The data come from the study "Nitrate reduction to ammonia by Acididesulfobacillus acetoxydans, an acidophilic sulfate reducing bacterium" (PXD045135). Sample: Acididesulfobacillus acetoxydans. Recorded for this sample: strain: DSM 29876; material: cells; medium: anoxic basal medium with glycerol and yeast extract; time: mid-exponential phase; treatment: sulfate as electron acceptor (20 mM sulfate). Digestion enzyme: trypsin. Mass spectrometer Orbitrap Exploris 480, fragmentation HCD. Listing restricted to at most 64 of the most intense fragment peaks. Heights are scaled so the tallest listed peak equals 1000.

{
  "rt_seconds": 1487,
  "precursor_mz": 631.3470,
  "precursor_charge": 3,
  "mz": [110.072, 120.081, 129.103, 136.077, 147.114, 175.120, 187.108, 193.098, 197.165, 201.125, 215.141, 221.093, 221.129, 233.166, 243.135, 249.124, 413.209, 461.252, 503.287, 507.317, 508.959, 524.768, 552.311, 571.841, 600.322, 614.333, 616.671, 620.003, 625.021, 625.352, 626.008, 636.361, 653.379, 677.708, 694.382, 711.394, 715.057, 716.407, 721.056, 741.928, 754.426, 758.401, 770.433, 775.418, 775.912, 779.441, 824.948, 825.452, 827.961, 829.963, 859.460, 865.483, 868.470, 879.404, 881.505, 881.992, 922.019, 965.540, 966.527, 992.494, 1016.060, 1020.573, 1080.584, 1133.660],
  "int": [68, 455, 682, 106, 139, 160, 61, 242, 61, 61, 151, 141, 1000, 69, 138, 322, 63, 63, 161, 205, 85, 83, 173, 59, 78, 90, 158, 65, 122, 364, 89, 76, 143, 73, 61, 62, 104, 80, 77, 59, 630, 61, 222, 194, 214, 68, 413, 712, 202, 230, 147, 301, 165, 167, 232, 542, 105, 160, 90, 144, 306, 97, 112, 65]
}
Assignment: GYFPREELLGLRQTGR
ID confidence: strong, 90%
Mods: none
Chemical formula: C84H134N26O24
Share of listed intensity explained: 26%
Bond coverage: 8 of 15
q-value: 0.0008
Assigned peaks:
imm. F	120.08
imm. Y	136.08
y1	175.12
a2	193.10
b2	221.09
y4	461.25
y9 2+	507.32
y13 3+	508.96
y10 2+	571.84
y5-NH3	600.32
y11 2+	636.36
y13-NH3 2+	754.43
y7-NH3	770.43
y14-NH3 2+	827.96
b15 2+	859.46
b7	879.40
b8	992.49